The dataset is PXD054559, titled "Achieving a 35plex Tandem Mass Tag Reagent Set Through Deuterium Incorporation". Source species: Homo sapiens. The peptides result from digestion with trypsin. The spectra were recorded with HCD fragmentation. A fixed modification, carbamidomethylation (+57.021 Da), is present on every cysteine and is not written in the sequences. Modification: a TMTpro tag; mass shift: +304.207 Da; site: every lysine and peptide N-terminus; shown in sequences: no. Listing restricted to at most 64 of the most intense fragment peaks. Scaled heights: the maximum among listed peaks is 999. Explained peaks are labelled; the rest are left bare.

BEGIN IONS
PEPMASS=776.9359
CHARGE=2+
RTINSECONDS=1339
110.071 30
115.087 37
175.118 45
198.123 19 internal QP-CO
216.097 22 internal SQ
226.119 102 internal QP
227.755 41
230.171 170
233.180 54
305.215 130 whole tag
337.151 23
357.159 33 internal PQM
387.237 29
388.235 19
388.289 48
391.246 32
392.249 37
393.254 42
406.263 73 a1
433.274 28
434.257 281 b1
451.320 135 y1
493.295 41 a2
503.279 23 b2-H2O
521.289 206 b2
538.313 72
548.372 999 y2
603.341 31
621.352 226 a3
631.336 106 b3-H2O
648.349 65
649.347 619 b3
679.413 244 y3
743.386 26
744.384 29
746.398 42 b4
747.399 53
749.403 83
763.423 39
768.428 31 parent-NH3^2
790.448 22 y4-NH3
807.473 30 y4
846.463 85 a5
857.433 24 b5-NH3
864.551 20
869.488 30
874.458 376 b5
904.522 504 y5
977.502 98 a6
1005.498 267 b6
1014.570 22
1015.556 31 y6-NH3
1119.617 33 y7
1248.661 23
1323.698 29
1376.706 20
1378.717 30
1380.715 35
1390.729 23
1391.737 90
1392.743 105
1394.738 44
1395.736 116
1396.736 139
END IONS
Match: ESQPQMPK (prob. 99%)
Molecular formula: C55[13C]14H115N13[15N]4O20S | Explained intensity: 73% | From protein: Transcription intermediary factor 1-alpha (TRIM24, O15164) | Stretches of unproven order: none